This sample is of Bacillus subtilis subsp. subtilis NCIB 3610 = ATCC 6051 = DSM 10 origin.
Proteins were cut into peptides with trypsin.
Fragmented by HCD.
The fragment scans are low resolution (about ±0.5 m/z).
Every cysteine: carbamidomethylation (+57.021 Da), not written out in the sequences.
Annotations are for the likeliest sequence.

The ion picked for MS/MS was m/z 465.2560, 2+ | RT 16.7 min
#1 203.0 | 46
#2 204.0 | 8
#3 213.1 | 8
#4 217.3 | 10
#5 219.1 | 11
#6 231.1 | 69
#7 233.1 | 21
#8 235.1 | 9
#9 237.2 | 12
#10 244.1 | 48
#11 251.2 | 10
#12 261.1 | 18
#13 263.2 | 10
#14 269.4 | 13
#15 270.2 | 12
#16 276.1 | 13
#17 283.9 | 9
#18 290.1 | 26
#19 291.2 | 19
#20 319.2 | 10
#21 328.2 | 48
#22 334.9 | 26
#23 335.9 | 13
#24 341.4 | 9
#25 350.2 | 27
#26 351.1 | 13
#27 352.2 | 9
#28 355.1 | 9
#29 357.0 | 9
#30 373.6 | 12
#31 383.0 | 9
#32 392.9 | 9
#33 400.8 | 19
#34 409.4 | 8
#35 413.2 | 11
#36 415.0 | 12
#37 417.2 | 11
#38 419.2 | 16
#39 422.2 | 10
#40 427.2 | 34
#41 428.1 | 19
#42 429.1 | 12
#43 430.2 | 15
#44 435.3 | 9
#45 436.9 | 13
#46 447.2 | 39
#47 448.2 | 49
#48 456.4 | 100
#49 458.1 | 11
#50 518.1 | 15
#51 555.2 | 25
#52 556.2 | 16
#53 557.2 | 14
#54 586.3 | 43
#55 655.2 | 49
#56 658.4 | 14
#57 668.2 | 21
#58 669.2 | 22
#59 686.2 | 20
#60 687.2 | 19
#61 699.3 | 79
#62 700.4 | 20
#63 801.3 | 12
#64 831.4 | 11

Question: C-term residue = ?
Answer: Lysine [K].

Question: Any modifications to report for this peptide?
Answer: No, none.

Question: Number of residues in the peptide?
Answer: Residues: 8.

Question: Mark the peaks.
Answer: a2 = 203.0, b2 = 231.1, y2 = 244.1, y6^2+ = 350.2, y3-H2O = 355.1, precursor-H2O^2+ = 456.4, y5 = 586.3, b6-NH3 = 669.2, b6 = 686.2, y6 = 699.3, y6 isotope = 700.4

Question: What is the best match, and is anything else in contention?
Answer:
1) TEIGREPK (0.99)

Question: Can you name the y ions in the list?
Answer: y2, y5 and y6.

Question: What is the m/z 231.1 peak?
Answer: The peak at m/z 231.1 is the ion b2, which here means the first 2 residues (TE), charge 1+.